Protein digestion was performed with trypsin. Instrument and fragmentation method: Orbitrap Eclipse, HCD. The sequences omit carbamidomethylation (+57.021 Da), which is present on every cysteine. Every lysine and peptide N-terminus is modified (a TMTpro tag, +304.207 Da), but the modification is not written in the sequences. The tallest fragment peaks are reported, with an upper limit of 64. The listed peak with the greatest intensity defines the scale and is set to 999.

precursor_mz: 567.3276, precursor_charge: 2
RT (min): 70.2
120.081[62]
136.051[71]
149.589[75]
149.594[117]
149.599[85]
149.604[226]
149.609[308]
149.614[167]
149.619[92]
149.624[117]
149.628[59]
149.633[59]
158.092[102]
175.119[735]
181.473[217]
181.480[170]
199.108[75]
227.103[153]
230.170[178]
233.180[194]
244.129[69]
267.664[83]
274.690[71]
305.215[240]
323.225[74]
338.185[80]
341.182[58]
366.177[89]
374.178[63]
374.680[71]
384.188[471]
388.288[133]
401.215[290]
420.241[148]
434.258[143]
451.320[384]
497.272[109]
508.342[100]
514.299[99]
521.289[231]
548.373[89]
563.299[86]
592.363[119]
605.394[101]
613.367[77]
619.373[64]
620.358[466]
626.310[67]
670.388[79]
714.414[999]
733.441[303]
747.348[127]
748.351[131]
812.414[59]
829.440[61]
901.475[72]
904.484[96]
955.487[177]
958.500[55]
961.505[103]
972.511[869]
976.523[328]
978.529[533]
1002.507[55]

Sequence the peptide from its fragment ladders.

The neutral mass of the precursor (m/z 567.3276, 2+) is 1132.641 Da.

Reading from the C-terminal end, the y series starts at water plus a proton (19.018):
y1 175.119: +156.101 = R
y3 401.215: +226.096 = a gap that could be E + P
y4 514.299: +113.084 = L/I
y5 613.367: +99.068 = V
y6 714.414: +101.047 = T
From the last y ion to the whole peptide (MH+): 419.23 = D with the terminal +304.21

The b-ion series, read from the N-terminus, with a start of 1.007 (one proton):
b1 420.241: +419.234 = D with the terminal +304.21
b2 521.289: +101.048 = T
b3 620.358: +99.069 = V
b4 733.441: +113.083 = L/I
Whole peptide (MH+, less water) minus the last b ion: 382.20 = unidentified residues

What the steps support is DTVL[gap 226.096]R; they leave the rest open. I and L are not distinguished.

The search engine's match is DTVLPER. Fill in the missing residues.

PE accounts for the 226.096 gap (calc. 226.095).
Peptide mass: 1132.641 Da (calculated).

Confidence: 0.95
Fragment matches:
m/z 158.092: y1-NH3
m/z 175.119: y1
m/z 305.215: cleaved tag
m/z 384.188: y3-NH3
m/z 401.215: y3
m/z 420.241: b1
m/z 497.272: y4-NH3
m/z 514.299: y4
m/z 521.289: b2
m/z 592.363: a3
m/z 613.367: y5
m/z 620.358: b3
m/z 714.414: y6
m/z 733.441: b4